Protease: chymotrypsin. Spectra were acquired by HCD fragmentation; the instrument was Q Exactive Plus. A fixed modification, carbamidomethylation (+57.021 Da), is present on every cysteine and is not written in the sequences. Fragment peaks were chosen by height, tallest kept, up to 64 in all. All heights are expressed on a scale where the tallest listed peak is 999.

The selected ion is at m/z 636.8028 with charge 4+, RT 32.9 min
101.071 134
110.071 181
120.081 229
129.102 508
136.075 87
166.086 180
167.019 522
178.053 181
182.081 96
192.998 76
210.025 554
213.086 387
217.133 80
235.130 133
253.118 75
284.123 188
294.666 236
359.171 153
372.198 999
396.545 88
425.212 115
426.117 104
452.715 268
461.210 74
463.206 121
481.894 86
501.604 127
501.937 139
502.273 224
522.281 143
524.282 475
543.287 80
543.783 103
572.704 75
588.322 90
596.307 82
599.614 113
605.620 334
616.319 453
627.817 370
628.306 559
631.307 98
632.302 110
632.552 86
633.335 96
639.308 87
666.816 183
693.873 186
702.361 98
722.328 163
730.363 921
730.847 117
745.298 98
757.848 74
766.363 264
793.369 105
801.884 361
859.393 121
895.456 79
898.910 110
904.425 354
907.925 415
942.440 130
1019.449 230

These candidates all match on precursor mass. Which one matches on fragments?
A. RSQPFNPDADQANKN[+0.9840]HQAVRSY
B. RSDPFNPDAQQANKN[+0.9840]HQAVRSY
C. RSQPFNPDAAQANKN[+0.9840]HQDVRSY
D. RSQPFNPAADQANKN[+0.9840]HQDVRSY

RSQPFNPDAAQANKN[+0.9840]HQDVRSY, candidate C. Matched fragment ions of the b and y series: 13 for A, 4 for B, 19 for C and 17 for D.

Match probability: 0.98
What each peak is: {"101.071": "Q immonium", "110.071": "H immonium", "120.081": "F immonium", "136.075": "Y immonium", "182.081": "y1", "213.086": "internal PD", "235.130": "b4++", "284.123": "internal PDA", "359.171": "internal PFN", "372.198": "b3", "425.212": "y3", "452.715": "y7++", "463.206": "b8-NH3++", "524.282": "y4", "588.322": "a5", "605.620": "y16+++", "616.319": "b5", "632.302": "precursor-H2O++++", "632.552": "precursor-NH3++++", "639.308": "y5", "666.816": "y11++", "722.328": "y12-NH3++", "730.363": "b6", "730.847": "y12++", "757.848": "y13-NH3++", "766.363": "y13++", "793.369": "y14-NH3++", "801.884": "y14++", "859.393": "y15++", "898.910": "y16-H2O++", "904.425": "y7", "907.925": "y16++", "942.440": "b8", "1019.449": "y8"}